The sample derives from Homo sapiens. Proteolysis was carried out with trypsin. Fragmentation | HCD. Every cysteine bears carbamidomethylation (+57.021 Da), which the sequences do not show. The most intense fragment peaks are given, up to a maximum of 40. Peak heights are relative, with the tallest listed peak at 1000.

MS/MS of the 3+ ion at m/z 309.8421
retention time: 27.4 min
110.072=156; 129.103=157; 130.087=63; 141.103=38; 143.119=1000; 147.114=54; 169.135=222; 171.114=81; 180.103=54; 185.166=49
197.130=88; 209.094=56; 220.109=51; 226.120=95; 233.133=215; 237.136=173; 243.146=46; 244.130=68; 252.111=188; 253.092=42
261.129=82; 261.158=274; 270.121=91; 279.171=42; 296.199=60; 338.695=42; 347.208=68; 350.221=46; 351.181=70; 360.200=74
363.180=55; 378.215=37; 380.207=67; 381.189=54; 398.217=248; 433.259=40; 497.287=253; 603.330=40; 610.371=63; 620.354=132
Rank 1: GLM(ox)LVHNK (prob. 0.99)
PTMs: oxidation on M3
Elemental formula: C40H70N12O11S
Share of listed intensity explained: 73%
Precursor neutral mass: 926.504 Da
Residues whose order the peaks leave open: G1-L2
Peak labels: a2 at 143.119 | y2 at 261.158 | y4 at 497.287 | y3 at 398.217 | internal LM(ox)-CO at 233.133 | internal HN at 252.111 | internal VH at 237.136 | y1-H2O at 129.103 | Imm-H at 110.072 | internal LM(ox) at 261.129 | b2 at 171.114 | internal M(ox)LV at 360.200 | internal VHN at 351.181 | y2-NH3 at 244.130 | y3-H2O at 380.207 | y5 at 610.371 | y1-NH3 at 130.087 | y3-NH3 at 381.189 | y1 at 147.114 | internal LVH at 350.221 | y2-H2O at 243.146